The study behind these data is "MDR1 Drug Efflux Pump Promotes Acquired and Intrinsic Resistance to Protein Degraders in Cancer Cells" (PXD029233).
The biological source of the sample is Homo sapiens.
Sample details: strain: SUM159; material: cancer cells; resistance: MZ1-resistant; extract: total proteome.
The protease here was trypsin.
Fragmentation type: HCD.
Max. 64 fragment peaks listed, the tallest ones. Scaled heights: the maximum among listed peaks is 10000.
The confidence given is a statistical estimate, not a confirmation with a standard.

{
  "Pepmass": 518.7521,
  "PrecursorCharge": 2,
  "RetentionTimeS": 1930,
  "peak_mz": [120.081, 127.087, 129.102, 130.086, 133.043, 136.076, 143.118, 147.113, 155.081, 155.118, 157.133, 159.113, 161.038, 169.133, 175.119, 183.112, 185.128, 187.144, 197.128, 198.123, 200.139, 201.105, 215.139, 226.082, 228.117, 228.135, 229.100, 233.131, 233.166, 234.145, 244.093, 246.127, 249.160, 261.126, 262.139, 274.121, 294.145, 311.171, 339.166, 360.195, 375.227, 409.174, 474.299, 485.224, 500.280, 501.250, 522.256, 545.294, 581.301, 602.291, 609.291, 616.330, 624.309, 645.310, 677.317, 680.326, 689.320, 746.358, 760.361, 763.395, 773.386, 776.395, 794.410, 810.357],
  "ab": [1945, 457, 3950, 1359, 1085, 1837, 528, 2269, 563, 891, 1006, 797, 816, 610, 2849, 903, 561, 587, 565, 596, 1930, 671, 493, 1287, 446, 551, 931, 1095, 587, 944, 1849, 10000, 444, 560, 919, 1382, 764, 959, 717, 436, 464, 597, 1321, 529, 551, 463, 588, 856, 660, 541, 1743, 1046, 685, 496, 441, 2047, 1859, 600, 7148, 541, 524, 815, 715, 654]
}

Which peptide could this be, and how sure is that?
ENIASLM[Oxidation]DK
Estimated probability: 99%

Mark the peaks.
129.102 -> y1-H2O | 147.113 -> y1 | 680.326 -> y6 | 244.093 -> b2 | 609.291 -> y5 | 130.086 -> y1-NH3 | 226.082 -> b2-H2O | 616.330 -> y6-CH4SO | 262.139 -> y2 | 545.294 -> y5-CH4SO | 776.395 -> y7-NH3 | 339.166 -> b3-H2O | 409.174 -> y3 | 522.256 -> y4

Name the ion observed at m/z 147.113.
The ion y1 gives the peak at m/z 147.113; it corresponds to the last residue (K), charge 1+.

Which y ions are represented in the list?
y1, y2, y3, y4, y5 and y6.

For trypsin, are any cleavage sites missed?
None were missed.